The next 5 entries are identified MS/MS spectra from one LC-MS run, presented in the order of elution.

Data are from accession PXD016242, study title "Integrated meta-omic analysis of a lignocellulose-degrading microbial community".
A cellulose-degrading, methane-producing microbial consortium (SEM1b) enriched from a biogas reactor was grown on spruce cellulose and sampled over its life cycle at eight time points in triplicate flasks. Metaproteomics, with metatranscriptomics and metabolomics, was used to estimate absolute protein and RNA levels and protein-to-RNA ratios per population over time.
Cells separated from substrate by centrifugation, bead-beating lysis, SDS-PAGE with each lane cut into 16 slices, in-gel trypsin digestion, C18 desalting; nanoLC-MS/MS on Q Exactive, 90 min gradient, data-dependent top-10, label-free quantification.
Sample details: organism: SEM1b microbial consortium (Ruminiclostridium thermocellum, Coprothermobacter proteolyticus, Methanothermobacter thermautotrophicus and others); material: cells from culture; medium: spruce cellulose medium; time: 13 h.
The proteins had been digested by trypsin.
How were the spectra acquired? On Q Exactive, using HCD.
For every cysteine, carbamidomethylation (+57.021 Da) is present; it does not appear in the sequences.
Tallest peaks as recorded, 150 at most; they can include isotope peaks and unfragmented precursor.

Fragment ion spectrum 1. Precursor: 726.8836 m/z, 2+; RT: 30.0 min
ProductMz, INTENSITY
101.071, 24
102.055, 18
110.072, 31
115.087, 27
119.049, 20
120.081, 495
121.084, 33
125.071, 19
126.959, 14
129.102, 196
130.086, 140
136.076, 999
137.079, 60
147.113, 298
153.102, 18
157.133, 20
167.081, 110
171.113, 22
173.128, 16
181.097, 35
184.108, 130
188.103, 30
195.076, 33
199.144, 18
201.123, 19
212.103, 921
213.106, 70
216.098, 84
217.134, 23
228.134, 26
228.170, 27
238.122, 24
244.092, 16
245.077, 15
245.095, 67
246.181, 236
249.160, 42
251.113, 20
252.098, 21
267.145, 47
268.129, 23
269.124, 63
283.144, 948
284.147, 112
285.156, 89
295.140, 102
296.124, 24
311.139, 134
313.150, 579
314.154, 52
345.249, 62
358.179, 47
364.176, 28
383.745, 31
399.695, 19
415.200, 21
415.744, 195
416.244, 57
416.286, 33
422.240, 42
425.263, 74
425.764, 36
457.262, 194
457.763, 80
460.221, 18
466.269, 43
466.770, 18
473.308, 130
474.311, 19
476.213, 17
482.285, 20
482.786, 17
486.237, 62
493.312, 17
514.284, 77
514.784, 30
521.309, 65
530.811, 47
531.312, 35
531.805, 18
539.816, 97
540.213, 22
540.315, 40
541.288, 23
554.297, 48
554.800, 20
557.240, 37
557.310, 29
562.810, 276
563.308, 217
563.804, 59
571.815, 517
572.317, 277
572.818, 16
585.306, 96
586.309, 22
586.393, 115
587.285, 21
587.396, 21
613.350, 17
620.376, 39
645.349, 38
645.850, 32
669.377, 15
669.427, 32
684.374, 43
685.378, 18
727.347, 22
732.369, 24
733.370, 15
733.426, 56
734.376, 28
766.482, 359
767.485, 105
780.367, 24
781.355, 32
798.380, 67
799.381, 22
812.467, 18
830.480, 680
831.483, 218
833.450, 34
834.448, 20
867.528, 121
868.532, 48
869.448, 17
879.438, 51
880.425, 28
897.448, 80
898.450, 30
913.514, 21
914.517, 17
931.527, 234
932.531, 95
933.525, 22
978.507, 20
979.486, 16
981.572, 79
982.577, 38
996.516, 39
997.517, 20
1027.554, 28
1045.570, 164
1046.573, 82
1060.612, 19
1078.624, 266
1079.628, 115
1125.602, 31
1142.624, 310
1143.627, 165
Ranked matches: {"YFPNTPM(+15.99)LGAVVK": "99%"}
Intensity explained: 84% | Neutral mass: 1451.753 Da
Peak labels: {"120.081": "imm F", "121.084": "imm F isotope", "129.102": "y1-H2O", "130.086": "y1-NH3", "136.076": "imm Y", "137.079": "imm Y isotope", "147.113": "y1", "171.113": "LG internal", "184.108": "PN-CO internal", "188.103": "NT-CO internal", "199.144": "VV internal", "212.103": "PN internal", "213.106": "PN internal isotope", "216.098": "NT internal", "228.134": "GAV internal", "228.170": "y2-H2O", "245.095": "PM(+15.99) internal", "246.181": "y2", "283.144": "a2", "284.147": "a2 isotope", "295.140": "PNT-H2O internal", "311.139": "b2", "313.150": "PNT internal", "314.154": "PNT internal isotope", "345.249": "y3", "358.179": "PM(+15.99)L internal", "383.745": "y8-CH4SO++", "415.200": "PM(+15.99)LG internal", "415.744": "y8++", "416.244": "y8++ isotope", "416.286": "y4", "457.262": "y9-H2O++", "457.763": "y9-H2O++ isotope", "460.221": "FPNT internal", "466.269": "y9++", "466.770": "y9++ isotope", "473.308": "y5", "474.311": "y5 isotope", "486.237": "PM(+15.99)LGA internal", "514.284": "y10-H2O++", "514.784": "y10-H2O++ isotope", "539.816": "y11-CH4SO++", "540.315": "y11-CH4SO++ isotope", "557.240": "PNTPM(+15.99) internal", "562.810": "y11-H2O++", "563.308": "y11-H2O++ isotope", "571.815": "y11++", "572.317": "y11++ isotope", "572.818": "y11++ 2nd isotope", "585.306": "PM(+15.99)LGAV internal", "586.309": "PM(+15.99)LGAV internal isotope", "586.393": "y6", "587.396": "y6 isotope", "613.350": "y12-CH4SO++", "645.349": "y12++", "645.850": "y12++ isotope", "669.427": "y7-CH4SO", "733.426": "y7", "766.482": "y8-CH4SO", "767.485": "y8-CH4SO isotope", "830.480": "y8", "831.483": "y8 isotope", "867.528": "y9-CH4SO", "868.532": "y9-CH4SO isotope", "913.514": "y9-H2O", "914.517": "y9-H2O isotope", "931.527": "y9", "932.531": "y9 isotope", "981.572": "y10-CH4SO", "982.577": "y10-CH4SO isotope", "1027.554": "y10-H2O", "1045.570": "y10", "1046.573": "y10 isotope", "1078.624": "y11-CH4SO", "1079.628": "y11-CH4SO isotope", "1125.602": "y11-NH3", "1142.624": "y11", "1143.627": "y11 isotope"}

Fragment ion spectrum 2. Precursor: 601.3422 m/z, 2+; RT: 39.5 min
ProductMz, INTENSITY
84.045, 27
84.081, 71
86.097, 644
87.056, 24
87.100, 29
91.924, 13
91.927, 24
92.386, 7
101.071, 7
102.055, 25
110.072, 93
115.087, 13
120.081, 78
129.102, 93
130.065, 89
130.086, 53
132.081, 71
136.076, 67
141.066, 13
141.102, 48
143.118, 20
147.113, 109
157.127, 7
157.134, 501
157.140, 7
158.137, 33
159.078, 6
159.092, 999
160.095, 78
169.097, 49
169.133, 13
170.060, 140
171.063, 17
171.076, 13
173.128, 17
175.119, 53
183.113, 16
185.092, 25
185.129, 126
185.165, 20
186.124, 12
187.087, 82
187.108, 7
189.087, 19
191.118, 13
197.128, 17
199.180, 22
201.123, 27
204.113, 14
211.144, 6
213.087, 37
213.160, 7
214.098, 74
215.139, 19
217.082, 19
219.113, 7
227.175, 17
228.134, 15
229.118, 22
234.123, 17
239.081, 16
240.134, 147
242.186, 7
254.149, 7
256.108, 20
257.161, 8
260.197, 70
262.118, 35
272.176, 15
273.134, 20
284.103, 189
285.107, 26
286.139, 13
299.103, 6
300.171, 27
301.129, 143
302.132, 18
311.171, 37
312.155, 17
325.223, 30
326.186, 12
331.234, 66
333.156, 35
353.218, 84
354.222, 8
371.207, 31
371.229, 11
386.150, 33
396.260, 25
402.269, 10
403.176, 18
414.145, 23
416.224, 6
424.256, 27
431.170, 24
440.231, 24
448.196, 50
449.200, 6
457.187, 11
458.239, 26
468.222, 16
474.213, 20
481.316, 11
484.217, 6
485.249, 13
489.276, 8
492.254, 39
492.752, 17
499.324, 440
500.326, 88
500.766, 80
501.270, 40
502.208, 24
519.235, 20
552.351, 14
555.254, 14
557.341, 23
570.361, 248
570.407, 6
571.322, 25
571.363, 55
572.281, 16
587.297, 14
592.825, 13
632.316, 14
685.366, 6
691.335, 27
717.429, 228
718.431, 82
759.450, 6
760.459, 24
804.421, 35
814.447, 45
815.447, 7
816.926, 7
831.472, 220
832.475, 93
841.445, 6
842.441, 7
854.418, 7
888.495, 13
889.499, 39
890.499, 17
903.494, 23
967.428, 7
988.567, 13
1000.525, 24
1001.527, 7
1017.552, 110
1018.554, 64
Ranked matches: {"AIWNFAPAALK": "99%"}
Intensity explained: 72% | Neutral mass: 1200.670 Da
Peak labels: {"84.081": "imm K-NH3", "86.097": "imm L/I", "87.056": "imm N", "87.100": "imm L/I isotope", "120.081": "imm F", "129.102": "y1-H2O", "130.086": "y1-NH3", "141.102": "AP-CO internal", "147.113": "y1", "157.134": "a2", "158.137": "a2 isotope", "159.092": "imm W", "160.095": "imm W isotope", "169.097": "AP internal", "185.129": "b2", "191.118": "FA-CO internal", "219.113": "FA internal", "234.123": "NF-CO internal", "240.134": "APA internal", "242.186": "y2-H2O", "260.197": "y2", "262.118": "NF internal", "272.176": "IW-CO internal", "273.134": "WN-CO internal", "300.171": "IW internal", "301.129": "WN internal", "302.132": "WN internal isotope", "311.171": "APAA internal", "331.234": "y3", "333.156": "NFA internal", "353.218": "PAAL internal", "354.222": "PAAL internal isotope", "371.207": "b3", "402.269": "y4", "448.196": "WNF internal", "449.200": "WNF internal isotope", "468.222": "b4-NH3", "485.249": "b4", "499.324": "y5", "500.326": "y5 isotope", "500.766": "y9-NH3++", "501.270": "y9-NH3++ isotope", "519.235": "WNFA internal", "570.361": "y6", "571.363": "y6 isotope", "592.825": "precursor-NH3++", "632.316": "b5", "717.429": "y7", "718.431": "y7 isotope", "814.447": "y8-NH3", "815.447": "y8-NH3 isotope", "831.472": "y8", "832.475": "y8 isotope", "854.418": "b8-NH3", "1000.525": "y9-NH3", "1001.527": "y9-NH3 isotope", "1017.552": "y9", "1018.554": "y9 isotope"}
Apparently also in the isolation window: IDGIDVCHLGDLGHVLSDSQVR (4+, m/z 602.06): y1 175.119, b2 229.118, b3 286.139, y4 489.276, y6 691.335, y7 804.421, y8 903.494

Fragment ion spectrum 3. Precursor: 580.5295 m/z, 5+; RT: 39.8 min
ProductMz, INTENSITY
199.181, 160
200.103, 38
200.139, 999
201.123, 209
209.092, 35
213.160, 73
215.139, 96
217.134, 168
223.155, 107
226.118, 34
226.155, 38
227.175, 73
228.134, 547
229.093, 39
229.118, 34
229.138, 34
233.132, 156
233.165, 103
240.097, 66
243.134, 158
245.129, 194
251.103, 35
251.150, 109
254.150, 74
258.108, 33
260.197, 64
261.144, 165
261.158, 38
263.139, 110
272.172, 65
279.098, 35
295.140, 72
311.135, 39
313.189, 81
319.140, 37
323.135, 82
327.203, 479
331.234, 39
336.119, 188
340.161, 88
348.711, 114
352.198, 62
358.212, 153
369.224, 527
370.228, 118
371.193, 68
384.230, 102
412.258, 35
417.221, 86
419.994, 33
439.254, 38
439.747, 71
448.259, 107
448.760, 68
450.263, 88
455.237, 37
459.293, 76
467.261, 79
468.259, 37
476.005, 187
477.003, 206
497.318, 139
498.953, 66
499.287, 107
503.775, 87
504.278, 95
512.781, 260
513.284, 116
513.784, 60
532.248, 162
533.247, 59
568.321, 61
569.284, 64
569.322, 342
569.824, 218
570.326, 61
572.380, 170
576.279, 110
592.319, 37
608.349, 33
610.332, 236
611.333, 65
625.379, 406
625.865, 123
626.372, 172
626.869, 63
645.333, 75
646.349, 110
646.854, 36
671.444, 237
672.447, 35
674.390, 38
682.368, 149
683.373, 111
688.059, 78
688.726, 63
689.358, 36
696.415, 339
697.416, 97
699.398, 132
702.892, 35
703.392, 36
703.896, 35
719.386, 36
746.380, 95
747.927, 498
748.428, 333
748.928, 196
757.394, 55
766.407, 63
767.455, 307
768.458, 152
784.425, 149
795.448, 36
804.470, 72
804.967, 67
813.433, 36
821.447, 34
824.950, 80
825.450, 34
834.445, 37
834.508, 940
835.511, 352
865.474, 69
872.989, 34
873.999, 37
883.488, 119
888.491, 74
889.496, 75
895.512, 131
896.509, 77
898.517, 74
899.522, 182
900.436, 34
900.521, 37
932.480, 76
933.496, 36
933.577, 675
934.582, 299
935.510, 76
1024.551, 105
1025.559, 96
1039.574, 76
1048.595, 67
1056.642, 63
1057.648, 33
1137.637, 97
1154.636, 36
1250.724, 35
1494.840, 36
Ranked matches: {"NNKPGVLNGFIHIPFILEQAAGAKPPR": "99%"}
Intensity explained: 43% | Neutral mass: 2897.611 Da
Peak labels: {"200.103": "AAG internal", "229.093": "b2", "254.150": "PGV internal", "272.172": "y2", "313.189": "y6++", "319.140": "NGF internal", "327.203": "VLN internal", "340.161": "b3-NH3", "348.711": "y7++", "352.198": "y3-NH3", "358.212": "IPF internal", "369.224": "y3", "370.228": "y3 isotope", "371.193": "LEQ internal", "384.230": "y8++", "439.747": "y9-NH3++", "448.259": "y9++", "448.760": "y9++ isotope", "455.237": "GFIH internal", "497.318": "y4", "498.953": "y14+++", "499.287": "y14+++ isotope", "503.775": "y10-H2O++", "504.278": "y10-H2O++ isotope", "512.781": "y10++", "513.284": "y10++ isotope", "513.784": "y10++ 2nd isotope", "569.322": "y11++", "569.824": "y11++ isotope", "570.326": "y11++ 2nd isotope", "592.319": "b6-H2O", "608.349": "y6-NH3", "610.332": "b6", "611.333": "b6 isotope", "625.379": "y6", "625.865": "y12++", "646.349": "b12++", "646.854": "b12++ isotope", "688.059": "y19+++", "696.415": "y7", "697.416": "y7 isotope", "699.398": "y13++", "702.892": "b13++", "703.392": "b13++ isotope", "703.896": "b13++ 2nd isotope", "747.927": "y14++", "748.428": "y14++ isotope", "748.928": "y14++ 2nd isotope", "767.455": "y8", "768.458": "y8 isotope", "804.470": "y15++", "804.967": "y15++ isotope", "824.950": "b15++", "825.450": "b15++ isotope", "872.989": "y16++", "895.512": "y9", "896.509": "y9 isotope", "1024.551": "y10", "1025.559": "y10 isotope", "1137.637": "y11", "1154.636": "b11", "1250.724": "y12", "1494.840": "y14"}

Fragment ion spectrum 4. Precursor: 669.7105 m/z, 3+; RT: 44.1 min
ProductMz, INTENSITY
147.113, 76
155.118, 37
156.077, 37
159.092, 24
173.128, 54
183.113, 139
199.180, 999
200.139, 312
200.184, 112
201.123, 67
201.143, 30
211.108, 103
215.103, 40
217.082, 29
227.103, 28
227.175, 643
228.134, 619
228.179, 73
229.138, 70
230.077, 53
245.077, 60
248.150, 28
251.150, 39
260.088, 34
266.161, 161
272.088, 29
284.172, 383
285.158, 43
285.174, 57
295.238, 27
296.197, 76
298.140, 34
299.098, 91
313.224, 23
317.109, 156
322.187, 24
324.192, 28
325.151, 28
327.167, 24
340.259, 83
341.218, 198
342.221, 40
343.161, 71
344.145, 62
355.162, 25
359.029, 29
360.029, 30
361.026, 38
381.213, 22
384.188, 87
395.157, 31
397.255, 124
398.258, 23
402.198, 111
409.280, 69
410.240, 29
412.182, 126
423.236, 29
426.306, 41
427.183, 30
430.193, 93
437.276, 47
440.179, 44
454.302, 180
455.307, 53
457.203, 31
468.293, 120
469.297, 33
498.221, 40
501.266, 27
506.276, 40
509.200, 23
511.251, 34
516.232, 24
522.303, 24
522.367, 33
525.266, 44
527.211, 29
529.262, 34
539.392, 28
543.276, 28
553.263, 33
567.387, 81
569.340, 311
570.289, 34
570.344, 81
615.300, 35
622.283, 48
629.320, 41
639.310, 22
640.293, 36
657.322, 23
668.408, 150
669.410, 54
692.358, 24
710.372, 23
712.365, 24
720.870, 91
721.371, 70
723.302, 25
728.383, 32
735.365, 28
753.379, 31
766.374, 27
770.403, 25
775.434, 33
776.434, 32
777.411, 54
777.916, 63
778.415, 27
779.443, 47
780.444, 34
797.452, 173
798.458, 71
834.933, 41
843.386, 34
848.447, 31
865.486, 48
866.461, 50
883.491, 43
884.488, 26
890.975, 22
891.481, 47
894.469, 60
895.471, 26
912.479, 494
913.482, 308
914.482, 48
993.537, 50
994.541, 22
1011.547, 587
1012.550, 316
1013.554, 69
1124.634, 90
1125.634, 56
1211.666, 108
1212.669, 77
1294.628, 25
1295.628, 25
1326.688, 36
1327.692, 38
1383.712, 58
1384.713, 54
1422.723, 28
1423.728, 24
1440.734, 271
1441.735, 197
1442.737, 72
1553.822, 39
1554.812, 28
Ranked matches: {"IILNIGGDSIVDEVTALHK": "99%"}
Intensity explained: 78% | Neutral mass: 2006.110 Da
Peak labels: {"147.113": "y1", "173.128": "SI-CO internal", "183.113": "SI-H2O internal", "199.180": "a2", "200.139": "LN-CO internal", "200.184": "a2 isotope", "201.123": "SI internal", "201.143": "LN-CO internal isotope", "215.103": "VD internal", "217.082": "DE-CO internal", "227.175": "b2", "228.134": "LN internal", "228.179": "b2 isotope", "229.138": "LN internal isotope", "230.077": "GGD internal", "245.077": "DE internal", "251.150": "LH internal", "260.088": "GDS internal", "266.161": "y2-H2O", "284.172": "y2", "285.158": "NIG internal", "285.174": "y2 isotope", "317.109": "GGDS internal", "322.187": "ALH internal", "340.259": "b3", "341.218": "ILN internal", "342.221": "ILN internal isotope", "343.161": "IGGD internal", "344.145": "VDE internal", "397.255": "y3", "398.258": "y3 isotope", "423.236": "TALH internal", "426.306": "a4", "437.276": "b4-NH3", "454.302": "b4", "455.307": "b4 isotope", "468.293": "y4", "469.297": "y4 isotope", "506.276": "y9++", "539.392": "a5", "567.387": "b5", "569.340": "y5", "570.344": "y5 isotope", "692.358": "y13++", "720.870": "y14++", "721.371": "y14++ isotope", "777.411": "y15++", "777.916": "y15++ isotope", "778.415": "y15++ 2nd isotope", "797.452": "y7", "798.458": "y7 isotope", "865.486": "b9-H2O", "866.461": "b9-NH3", "883.491": "b9", "884.488": "b9 isotope", "890.975": "y17++", "891.481": "y17++ isotope", "894.469": "y8-H2O", "895.471": "y8-H2O isotope", "912.479": "y8", "913.482": "y8 isotope", "914.482": "y8 2nd isotope", "993.537": "y9-H2O", "994.541": "y9-H2O isotope", "1011.547": "y9", "1012.550": "y9 isotope", "1013.554": "y9 2nd isotope", "1124.634": "y10", "1125.634": "y10 isotope", "1211.666": "y11", "1212.669": "y11 isotope", "1326.688": "y12", "1327.692": "y12 isotope", "1383.712": "y13", "1384.713": "y13 isotope", "1422.723": "y14-H2O", "1423.728": "y14-H2O isotope", "1440.734": "y14", "1441.735": "y14 isotope", "1442.737": "y14 2nd isotope", "1553.822": "y15"}

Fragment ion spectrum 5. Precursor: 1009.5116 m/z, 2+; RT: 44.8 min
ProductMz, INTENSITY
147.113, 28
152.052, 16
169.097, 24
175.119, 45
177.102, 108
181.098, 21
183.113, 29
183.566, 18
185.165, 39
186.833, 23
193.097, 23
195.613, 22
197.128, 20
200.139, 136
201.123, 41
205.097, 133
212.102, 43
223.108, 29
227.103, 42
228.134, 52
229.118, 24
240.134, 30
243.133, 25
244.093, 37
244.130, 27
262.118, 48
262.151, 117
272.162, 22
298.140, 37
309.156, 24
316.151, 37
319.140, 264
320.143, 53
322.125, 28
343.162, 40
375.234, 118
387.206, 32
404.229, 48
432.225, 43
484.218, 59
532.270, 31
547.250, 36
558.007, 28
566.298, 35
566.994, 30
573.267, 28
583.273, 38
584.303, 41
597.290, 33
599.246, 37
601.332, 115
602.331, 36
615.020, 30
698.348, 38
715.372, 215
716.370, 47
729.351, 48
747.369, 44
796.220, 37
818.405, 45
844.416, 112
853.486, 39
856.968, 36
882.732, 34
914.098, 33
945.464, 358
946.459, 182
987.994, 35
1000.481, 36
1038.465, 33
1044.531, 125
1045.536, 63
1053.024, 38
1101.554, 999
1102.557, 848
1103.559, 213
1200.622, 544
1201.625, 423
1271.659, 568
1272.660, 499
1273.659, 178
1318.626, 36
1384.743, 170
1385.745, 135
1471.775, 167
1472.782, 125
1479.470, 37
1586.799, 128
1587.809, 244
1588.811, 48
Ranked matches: {"GFNIDSLAVGVTENPEISR": "99%"}
Intensity explained: 88% | Neutral mass: 2017.009 Da
Peak labels: {"175.119": "y1", "177.102": "a2", "183.113": "SL-H2O internal", "200.139": "NI-CO internal", "201.123": "SL internal", "205.097": "b2", "212.102": "NP internal", "227.103": "PE internal", "228.134": "NI internal", "229.118": "ID internal", "243.133": "EI internal", "244.093": "EN internal", "262.118": "FN internal", "262.151": "y2", "272.162": "SLA internal", "298.140": "IDS-H2O internal", "316.151": "IDS internal", "319.140": "b3", "320.143": "b3 isotope", "343.162": "NID internal", "375.234": "y3", "404.229": "a4", "432.225": "b4", "547.250": "b5", "584.303": "y5-NH3", "601.332": "y5", "602.331": "y5 isotope", "698.348": "y6-NH3", "715.372": "y6", "716.370": "y6 isotope", "729.351": "b7-H2O", "747.369": "b7", "818.405": "b8", "844.416": "y7", "945.464": "y8", "946.459": "y8 isotope", "1044.531": "y9", "1045.536": "y9 isotope", "1101.554": "y10", "1102.557": "y10 isotope", "1103.559": "y10 2nd isotope", "1200.622": "y11", "1201.625": "y11 isotope", "1271.659": "y12", "1272.660": "y12 isotope", "1273.659": "y12 2nd isotope", "1384.743": "y13", "1385.745": "y13 isotope", "1471.775": "y14", "1472.782": "y14 isotope", "1586.799": "y15", "1587.809": "y15 isotope", "1588.811": "y15 2nd isotope"}